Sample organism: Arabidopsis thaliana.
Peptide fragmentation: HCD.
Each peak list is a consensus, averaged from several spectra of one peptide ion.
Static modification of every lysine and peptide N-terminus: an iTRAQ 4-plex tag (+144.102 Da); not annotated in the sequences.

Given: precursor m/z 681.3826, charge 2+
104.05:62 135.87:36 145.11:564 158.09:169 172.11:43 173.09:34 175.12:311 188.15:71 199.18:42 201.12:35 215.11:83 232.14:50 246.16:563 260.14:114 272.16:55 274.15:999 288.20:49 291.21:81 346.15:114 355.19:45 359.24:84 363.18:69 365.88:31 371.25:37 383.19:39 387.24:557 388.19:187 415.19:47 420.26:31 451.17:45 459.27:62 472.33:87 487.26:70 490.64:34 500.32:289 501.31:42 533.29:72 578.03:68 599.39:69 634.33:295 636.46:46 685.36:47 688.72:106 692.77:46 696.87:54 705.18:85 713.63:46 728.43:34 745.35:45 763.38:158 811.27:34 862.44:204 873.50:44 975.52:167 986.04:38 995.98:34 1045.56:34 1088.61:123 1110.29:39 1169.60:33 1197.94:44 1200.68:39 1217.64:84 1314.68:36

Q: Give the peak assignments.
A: 175.12 (y1 +R); 232.14 (y2 +G); 363.18 (y3 +M); 533.29 (y5 +GL); 634.33 (y6 +T); 763.38 (y7 +E); 862.44 (y8 +V); 975.52 (y9 +L); 1088.61 (y10 +I); 274.15 (b1 +E); 387.24 (b2 +I); 500.32 (b3 +L); 599.39 (b4 +V); 728.43 (b5 +E); 158.09 (y1-NH3); 215.11 (y2-NH3); 346.15 (y3-NH3); 246.16 (a1); 359.24 (a2); 472.33 (a3); 272.16 (internal TGL); 104.05 (immonium M); 145.11 (tag ion); 501.31 (b3 M+1)

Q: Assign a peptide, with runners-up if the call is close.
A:
1) EILVETGLMGR, probability 99%

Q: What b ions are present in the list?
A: b1, b2, b3, b4 and b5.

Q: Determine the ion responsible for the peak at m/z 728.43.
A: For m/z 728.43, the assignment is b5: the first 5 residues (EILVE), charge 1+.